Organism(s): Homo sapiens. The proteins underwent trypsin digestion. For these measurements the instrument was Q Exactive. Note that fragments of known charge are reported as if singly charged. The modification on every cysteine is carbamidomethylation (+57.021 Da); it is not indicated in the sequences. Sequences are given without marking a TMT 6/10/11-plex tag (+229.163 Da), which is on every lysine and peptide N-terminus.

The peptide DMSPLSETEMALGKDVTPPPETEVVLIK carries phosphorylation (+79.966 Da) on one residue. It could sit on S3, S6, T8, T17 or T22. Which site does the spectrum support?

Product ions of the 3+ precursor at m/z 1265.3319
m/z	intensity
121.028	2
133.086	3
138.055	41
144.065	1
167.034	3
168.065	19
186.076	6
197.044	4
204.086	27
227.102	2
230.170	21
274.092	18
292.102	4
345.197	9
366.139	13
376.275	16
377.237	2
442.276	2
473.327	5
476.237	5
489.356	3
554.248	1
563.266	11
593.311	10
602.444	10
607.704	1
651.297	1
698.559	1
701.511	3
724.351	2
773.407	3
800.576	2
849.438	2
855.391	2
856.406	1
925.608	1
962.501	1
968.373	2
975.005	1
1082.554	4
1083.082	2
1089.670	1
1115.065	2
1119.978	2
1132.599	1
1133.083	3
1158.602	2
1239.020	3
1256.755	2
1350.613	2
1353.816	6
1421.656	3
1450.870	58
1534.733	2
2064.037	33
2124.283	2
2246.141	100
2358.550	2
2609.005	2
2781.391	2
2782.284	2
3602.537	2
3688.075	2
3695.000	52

y9 at 1256.755, y10 at 1353.816 and y11 at 1450.870: consistent with T17, not with T22. Take b11 at 1421.656, b12 at 1534.733 and b15 at 2064.037: this evidence fits T17 and not T8. The signal assigned to b11 at 1421.656, b12 at 1534.733 and b15 at 2064.037 is compatible with T17 and not with S6. The modification resides on T17; written in full, DMSPLSETEMALGKDVT[+79.9663]PPPETEVVLIK.

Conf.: 99%
Peak annotations:
mz,ion
376.275,y1
489.356,y2
602.444,y3
701.511,y4
800.576,y5
1256.755,y9
1353.816,y10
1450.870,y11
345.197,b1
476.237,b2
563.266,b3
773.407,b5
1350.613,b10
1421.656,b11
1534.733,b12
975.005,b14(2+)
2064.037,b15
2246.141,b17-H3PO4
227.102,PE internal
554.248,PPETE internal
651.297,PPPETE internal
230.170,tag ion